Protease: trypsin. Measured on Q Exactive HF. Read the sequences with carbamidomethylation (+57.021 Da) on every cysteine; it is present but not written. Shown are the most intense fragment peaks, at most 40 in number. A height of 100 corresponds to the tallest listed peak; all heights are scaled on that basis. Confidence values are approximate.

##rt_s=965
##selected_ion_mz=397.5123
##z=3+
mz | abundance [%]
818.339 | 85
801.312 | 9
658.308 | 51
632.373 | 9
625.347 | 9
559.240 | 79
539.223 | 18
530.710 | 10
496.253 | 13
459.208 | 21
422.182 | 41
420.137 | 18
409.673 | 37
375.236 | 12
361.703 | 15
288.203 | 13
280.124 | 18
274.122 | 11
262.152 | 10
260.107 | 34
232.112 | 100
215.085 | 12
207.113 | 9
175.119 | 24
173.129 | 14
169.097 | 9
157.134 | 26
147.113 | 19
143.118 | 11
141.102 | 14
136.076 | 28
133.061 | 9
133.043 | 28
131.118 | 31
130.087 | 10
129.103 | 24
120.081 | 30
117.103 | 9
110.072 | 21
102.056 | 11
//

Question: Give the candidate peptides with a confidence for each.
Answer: LCVCVHCSR
Estimated confidence: 99%

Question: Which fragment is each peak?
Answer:
- 110.072: Imm-H
- 133.043: Imm-C(cam)
- 175.119: y1
- 232.112: int. CV-28
- 260.107: int. CV
- 262.152: y2
- 274.122: b2
- 280.124: y4^2
- 409.673: y6^2
- 420.137: int. CVC
- 422.182: y3
- 459.208: y7^2
- 530.710: y8-17^2
- 539.223: y8^2
- 559.240: y4
- 658.308: y5
- 801.312: y6-17
- 818.339: y6

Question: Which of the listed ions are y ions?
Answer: y1, y2, y3, y4, y5, y6, y7 and y8.